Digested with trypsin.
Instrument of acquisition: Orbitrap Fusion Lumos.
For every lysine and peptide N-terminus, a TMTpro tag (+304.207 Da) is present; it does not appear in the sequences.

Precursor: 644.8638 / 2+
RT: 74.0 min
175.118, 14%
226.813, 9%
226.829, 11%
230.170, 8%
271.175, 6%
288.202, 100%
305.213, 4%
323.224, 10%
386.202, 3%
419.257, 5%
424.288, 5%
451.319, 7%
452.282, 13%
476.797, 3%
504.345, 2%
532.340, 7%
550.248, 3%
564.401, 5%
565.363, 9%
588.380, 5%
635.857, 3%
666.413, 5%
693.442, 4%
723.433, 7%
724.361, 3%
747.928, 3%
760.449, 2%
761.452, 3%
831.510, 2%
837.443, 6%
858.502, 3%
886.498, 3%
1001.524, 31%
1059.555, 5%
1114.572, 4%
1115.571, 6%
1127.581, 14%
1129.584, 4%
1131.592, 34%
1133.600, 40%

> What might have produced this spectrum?
FLTGYDLR
Assignment confidence: 99%
Other contenders: none

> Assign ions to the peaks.
175.118 = y1, 271.175 = y2-NH3, 288.202 = y2, 305.213 = cleaved tag, 386.202 = y3-NH3, 424.288 = a1, 452.282 = b1, 565.363 = b2, 635.857 = precursor-H2O++, 666.413 = b3, 723.433 = b4, 724.361 = y6, 837.443 = y7, 858.502 = a5, 886.498 = b5, 1001.524 = b6

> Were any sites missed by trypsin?
No, none.